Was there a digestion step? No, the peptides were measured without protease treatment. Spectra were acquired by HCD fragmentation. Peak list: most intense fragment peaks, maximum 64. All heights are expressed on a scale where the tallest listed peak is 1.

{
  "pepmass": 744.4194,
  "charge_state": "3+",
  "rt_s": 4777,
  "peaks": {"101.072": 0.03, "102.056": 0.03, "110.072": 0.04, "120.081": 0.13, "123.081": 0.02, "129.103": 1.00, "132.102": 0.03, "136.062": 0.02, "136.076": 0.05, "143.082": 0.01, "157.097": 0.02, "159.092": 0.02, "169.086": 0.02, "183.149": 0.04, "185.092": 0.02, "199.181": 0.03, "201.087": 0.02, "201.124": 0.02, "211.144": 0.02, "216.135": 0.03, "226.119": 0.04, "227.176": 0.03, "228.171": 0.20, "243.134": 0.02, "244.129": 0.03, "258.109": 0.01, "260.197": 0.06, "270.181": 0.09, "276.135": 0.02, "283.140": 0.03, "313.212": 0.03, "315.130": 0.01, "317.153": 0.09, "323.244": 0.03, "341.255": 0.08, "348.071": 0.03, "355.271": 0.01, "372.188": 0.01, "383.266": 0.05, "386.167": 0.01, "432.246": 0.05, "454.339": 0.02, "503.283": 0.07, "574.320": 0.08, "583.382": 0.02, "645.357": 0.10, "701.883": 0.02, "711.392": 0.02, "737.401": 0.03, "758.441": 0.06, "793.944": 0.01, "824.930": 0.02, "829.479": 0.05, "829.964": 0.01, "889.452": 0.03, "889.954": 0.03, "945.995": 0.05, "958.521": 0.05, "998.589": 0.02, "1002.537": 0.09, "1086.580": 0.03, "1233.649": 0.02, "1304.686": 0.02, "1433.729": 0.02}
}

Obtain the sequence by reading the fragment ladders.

Given a precursor m/z of 744.4194 and a charge of 3+, the neutral mass equals 2230.236 Da.

y series, reading in from the C-terminus, initial value water plus a proton (19.018):
y1 132.102: +113.084 = L/I
y2 260.197: +128.095 = K
y4 432.246: +172.049 = perhaps D + G (order unknown)
y5 503.283: +71.037 = A
y6 574.320: +71.037 = A
y7 645.357: +71.037 = A
y8 758.441: +113.084 = L/I
y9 829.479: +71.038 = A
y10 958.521: +129.042 = E
y11 1086.580: +128.059 = Q
y12 1233.649: +147.069 = F
y13 1304.686: +71.037 = A
y14 1433.729: +129.043 = E
Last y -> MH+ (whole peptide): 797.51 = an unresolved gap

Reading the b ions from the N-terminus, with a proton (1.007) as the start:
b2 228.171: +227.164 = perhaps K + V (order unknown)
b3 341.255: +113.084 = L/I
b4 454.339: +113.084 = L/I
b5 583.382: +129.043 = E
b? 998.589: +415.207 = an unresolved gap

Between the cleavages of b 583.382 and y 1433.729, by the precursor mass: 215.14 = perhaps K + S (order unknown)

From these steps alone: [gap 227.164]LLE[gap 215.14]EAFQEALAAA[gap 172.049]KL. Each L may be isoleucine.

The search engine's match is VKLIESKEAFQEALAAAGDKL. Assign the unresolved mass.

227.164 Da is VK, whose residues add up to 227.163.
215.14 Da is SK, whose residues add up to 215.127.
172.049 Da is GD, whose residues add up to 172.048.
Whole peptide: calculated 2230.221 Da, measured 2230.236.

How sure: 0.99
Marked peaks:
228.171 b2
120.081 imm(F)
645.357 y7
1002.537 y19(2+)
574.320 y6
341.255 b3
503.283 y5
260.197 y2
758.441 y8
829.479 y9
958.521 y10
945.995 y18(2+)
432.246 y4
889.954 y17(2+) M+1
199.181 int LI-CO
737.401 b13(2+)
244.129 int DK
101.072 imm(Q)
216.135 int SK
227.176 int LI
889.452 y17(2+)
323.244 b3-H2O
102.056 imm(E)
1086.580 y11
132.102 y1
454.339 b4
824.930 y16(2+)
211.144 b2-NH3
276.135 int FQ
711.392 y20(3+)
583.382 b5
701.883 b12(2+)
1433.729 y14
243.134 int IE
1304.686 y13
201.087 int EA
1233.649 y12
998.589 b9
143.082 int AA
315.130 int AAGD
372.188 int AGDK
355.271 int KLI
258.109 int QE
793.944 b14(2+)